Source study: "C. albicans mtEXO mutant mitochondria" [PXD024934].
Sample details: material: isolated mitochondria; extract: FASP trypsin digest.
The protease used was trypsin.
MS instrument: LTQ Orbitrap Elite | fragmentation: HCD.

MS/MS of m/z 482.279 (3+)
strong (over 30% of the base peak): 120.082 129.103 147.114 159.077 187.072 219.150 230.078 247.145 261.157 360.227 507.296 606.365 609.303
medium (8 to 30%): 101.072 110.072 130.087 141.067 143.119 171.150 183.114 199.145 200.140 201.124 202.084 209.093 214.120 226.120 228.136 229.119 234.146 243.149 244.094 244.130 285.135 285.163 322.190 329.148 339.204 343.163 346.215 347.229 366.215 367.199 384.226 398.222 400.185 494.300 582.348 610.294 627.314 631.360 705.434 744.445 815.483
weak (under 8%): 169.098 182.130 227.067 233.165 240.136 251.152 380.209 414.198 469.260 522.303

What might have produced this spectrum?
QVGVQDLVVFVNK (0.99)

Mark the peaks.
101.072 -> a1 | 120.082 -> immonium F | 129.103 -> y1-H2O | 130.087 -> y1-NH3 | 147.114 -> y1 | 200.140 -> a2 | 228.136 -> b2 | 243.149 -> y2-H2O | 244.130 -> y2-NH3 | 261.157 -> y2 | 343.163 -> internal VQD | 346.215 -> internal VVF | 360.227 -> y3 | 366.215 -> b4-H2O | 367.199 -> b4-NH3 | 384.226 -> b4 | 400.185 -> internal GVQD | 507.296 -> y4 | 522.303 -> y9-H2O 2+ | 606.365 -> y5 | 609.303 -> b6-H2O | 627.314 -> b6 | 705.434 -> y6

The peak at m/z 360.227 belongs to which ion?
The peak at m/z 360.227 is assigned to y3, which represents the last 3 residues (VNK), charge 1+.